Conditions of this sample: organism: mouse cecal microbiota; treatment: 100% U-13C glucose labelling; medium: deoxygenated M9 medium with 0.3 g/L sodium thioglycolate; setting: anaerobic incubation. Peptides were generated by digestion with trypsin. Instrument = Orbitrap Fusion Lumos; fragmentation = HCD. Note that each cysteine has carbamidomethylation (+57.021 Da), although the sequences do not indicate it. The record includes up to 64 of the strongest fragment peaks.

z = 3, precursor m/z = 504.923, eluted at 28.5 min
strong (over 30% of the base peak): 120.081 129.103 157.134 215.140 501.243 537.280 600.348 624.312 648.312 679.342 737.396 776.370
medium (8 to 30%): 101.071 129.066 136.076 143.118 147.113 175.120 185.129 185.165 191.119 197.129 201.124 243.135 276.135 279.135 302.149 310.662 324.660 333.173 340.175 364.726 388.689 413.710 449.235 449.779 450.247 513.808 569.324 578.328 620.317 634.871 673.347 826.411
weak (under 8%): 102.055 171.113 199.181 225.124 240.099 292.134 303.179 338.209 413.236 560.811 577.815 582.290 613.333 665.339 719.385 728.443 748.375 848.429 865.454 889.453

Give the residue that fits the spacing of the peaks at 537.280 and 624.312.
Between the peaks lies a gap of 87.032, matching serine (S), for which the residue mass is 87.032.

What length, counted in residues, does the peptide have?
Peptide length = 12 residues.

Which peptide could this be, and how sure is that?
SREQFQLSSFQR
Conf.: 0.99

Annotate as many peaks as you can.
- 101.071: Q immonium
- 102.055: E immonium
- 120.081: F immonium
- 175.120: y1
- 201.124: int LS
- 276.135: int QF
- 303.179: y2
- 324.660: b5^2+
- 388.689: b6^2+
- 450.247: y3
- 501.243: b4
- 537.280: y4
- 620.317: a5
- 624.312: y5
- 648.312: b5
- 719.385: y6-H2O
- 737.396: y6
- 748.375: a6
- 776.370: b6
- 848.429: y7-NH3
- 865.454: y7
- 889.453: b7